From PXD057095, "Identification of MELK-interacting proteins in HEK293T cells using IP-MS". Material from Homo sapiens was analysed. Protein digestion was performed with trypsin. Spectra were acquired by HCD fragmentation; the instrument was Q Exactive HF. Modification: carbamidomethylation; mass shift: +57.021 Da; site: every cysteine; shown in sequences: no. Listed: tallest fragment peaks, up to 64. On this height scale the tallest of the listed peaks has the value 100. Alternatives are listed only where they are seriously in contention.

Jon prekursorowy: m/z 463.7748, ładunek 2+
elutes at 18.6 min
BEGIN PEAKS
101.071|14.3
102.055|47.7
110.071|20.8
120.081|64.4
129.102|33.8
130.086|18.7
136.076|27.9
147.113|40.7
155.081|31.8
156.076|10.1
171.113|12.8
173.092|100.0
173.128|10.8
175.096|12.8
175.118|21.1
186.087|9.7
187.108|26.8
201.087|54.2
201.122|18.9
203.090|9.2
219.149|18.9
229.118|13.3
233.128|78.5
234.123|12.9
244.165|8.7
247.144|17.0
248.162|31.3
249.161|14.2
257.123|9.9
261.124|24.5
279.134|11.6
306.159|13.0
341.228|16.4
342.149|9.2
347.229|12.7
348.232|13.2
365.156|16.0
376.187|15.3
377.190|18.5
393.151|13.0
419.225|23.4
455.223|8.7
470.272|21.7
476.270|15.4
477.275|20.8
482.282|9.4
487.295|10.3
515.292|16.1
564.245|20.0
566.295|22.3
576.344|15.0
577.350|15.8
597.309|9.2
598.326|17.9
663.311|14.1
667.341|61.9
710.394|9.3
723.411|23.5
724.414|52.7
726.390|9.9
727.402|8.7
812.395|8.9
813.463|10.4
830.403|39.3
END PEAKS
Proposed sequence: LGAGISGPVR (more likely than not)
Neutral mass: 925.535 Da
Annotated peaks: 171.113 [b2] | 175.118 [y1] | 515.292 [y5] | 813.463 [y9]